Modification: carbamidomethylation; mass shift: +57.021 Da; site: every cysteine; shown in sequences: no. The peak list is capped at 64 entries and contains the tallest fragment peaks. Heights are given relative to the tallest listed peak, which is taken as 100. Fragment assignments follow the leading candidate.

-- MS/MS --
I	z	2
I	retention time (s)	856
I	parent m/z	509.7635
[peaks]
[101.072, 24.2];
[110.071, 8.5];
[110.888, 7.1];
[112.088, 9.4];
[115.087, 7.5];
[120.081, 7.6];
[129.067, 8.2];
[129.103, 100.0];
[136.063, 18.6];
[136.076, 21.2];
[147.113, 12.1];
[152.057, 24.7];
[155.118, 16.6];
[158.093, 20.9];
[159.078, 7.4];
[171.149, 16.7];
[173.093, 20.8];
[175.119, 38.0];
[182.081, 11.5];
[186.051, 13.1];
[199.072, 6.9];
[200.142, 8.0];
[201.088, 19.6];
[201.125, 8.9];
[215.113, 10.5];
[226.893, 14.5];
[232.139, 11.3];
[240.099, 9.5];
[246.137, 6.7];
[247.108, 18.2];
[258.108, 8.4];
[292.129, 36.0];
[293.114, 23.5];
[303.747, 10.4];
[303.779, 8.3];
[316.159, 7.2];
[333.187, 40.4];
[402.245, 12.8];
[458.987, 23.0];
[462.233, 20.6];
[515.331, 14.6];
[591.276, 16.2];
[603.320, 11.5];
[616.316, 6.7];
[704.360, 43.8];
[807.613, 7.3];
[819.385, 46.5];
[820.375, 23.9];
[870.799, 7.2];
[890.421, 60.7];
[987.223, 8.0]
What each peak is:
175.119: y1+ +R
232.139: y2+ +G
333.187: y3+ +T
462.233: y4+ +E
591.276: y5+ +E
704.360: y6+ +L
819.385: y7+ +D
890.421: y8+ +A
200.142: b2+ +KA
158.093: y1-NH3+
215.113: y2-NH3+
316.159: y3-NH3+
112.088: Imm-R-NH3
Peptide call: KADLEETGR [confident, 99%]
Modifications: none
Chemical formula: C41H71N13O17
Organism: Drosophila melanogaster
Measured neutral mass: 1017.512 Da

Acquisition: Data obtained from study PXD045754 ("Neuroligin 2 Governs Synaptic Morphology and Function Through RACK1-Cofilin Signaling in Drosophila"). Material from Drosophila melanogaster was analysed. Experimental condition: extract: affinity pull-down. Proteolytic enzyme: trypsin. Fragmentation by HCD; spectra measured on Q Exactive.